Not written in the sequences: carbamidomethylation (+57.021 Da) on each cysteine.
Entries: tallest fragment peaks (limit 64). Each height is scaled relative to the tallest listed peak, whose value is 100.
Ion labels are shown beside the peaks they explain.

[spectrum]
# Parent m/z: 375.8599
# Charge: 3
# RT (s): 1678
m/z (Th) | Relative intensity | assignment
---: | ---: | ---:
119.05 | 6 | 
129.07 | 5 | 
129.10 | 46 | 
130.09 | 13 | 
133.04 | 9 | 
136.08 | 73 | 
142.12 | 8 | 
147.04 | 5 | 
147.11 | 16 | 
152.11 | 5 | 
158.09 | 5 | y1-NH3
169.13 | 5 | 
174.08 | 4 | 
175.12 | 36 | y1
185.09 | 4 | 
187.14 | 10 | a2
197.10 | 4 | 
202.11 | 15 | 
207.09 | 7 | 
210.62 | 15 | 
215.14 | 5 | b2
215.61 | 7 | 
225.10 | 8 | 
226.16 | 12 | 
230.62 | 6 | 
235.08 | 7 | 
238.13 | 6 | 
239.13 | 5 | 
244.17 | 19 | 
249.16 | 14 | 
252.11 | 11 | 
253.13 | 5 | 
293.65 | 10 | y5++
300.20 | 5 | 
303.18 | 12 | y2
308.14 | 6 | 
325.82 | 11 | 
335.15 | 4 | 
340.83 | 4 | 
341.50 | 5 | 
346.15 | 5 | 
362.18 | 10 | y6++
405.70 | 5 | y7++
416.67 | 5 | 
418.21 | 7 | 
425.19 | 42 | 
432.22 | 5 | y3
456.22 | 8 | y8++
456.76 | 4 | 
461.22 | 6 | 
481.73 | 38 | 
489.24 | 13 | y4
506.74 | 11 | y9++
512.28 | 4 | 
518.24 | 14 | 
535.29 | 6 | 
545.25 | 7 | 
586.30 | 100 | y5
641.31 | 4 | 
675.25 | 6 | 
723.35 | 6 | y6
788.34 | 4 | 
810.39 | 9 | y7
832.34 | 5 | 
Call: LTTSHPGEQR
P(correct): 99%
Mods: none | Mass error: +0.4 ppm | Intensity explained: 32% | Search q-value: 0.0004 | Protein's organism: Homo sapiens | Order not fixed by the main ion series: none

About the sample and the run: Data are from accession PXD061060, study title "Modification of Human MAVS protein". Source organism: Homo sapiens. Sample conditions: strain: HEK293; material: immunoprecipitated MAVS protein gel band; genotype: MAVS overexpression (plasmid transfection); time: 24 h after transfection; extract: MAVS immunoprecipitation, in-gel trypsin digest. Digestion protease: trypsin. Mass spectrometer: Orbitrap Exploris 480. Fragmentation method: HCD.